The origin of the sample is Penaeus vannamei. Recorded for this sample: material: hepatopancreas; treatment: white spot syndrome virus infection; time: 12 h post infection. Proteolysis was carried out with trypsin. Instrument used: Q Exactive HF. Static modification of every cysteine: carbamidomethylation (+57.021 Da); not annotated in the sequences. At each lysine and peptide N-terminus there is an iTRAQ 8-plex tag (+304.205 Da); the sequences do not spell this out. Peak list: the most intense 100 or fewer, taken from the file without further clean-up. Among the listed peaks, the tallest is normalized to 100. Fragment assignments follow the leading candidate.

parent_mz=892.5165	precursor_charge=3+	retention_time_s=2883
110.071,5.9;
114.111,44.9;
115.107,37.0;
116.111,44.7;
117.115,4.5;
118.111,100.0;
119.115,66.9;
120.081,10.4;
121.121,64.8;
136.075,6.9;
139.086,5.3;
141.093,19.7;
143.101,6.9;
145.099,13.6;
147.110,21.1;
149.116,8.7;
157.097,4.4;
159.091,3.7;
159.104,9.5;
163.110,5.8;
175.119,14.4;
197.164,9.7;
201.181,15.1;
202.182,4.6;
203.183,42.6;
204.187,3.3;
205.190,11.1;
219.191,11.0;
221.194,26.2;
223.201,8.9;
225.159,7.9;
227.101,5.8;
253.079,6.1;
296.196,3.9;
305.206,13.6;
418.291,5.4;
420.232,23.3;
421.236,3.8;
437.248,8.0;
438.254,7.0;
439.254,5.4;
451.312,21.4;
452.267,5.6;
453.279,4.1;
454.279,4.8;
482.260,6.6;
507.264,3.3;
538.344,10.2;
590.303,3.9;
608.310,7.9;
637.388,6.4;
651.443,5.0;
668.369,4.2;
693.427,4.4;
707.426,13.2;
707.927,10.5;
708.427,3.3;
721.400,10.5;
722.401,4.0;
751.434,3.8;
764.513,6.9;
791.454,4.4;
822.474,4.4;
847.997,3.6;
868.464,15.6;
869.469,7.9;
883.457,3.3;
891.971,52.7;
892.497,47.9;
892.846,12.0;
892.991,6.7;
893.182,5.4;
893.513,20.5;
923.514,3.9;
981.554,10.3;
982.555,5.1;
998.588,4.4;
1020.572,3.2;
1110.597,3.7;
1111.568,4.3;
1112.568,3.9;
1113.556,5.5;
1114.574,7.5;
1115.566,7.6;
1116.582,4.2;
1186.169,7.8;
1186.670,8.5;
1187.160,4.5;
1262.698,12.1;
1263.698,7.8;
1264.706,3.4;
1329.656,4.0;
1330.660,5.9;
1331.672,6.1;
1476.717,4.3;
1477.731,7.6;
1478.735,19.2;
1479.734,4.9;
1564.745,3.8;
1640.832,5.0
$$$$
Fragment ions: {"451.312": "y1", "637.388": "y2", "751.434": "y3", "822.474": "y4", "923.514": "y5", "1262.698": "y8", "847.997": "y9^2", "420.232": "b1", "507.264": "b2", "608.310": "b3", "721.400": "b4", "868.464": "b5", "981.554": "b6", "707.426": "b7^2", "590.303": "b3-18", "159.091": "immonium W", "114.111": "reporter ion", "115.107": "reporter ion", "116.111": "reporter ion", "117.115": "reporter ion", "118.111": "reporter ion", "119.115": "reporter ion", "121.121": "reporter ion", "421.236": "b1 isotope", "707.927": "b7^2 isotope", "708.427": "b7^2 2nd isotope", "722.401": "b4 isotope", "869.469": "b5 isotope", "982.555": "b6 isotope", "1263.698": "y8 isotope", "1264.706": "y8 2nd isotope"}
Ranked matches: {"DSTLFIKPELTANWK": "99%"}
Formula: C103[13C]21H199N28[15N]3O33 | Calculated mass: 2674.5462 Da | Precursor mass error: -6.9 ppm | Cleavages seen: 12 of 14 | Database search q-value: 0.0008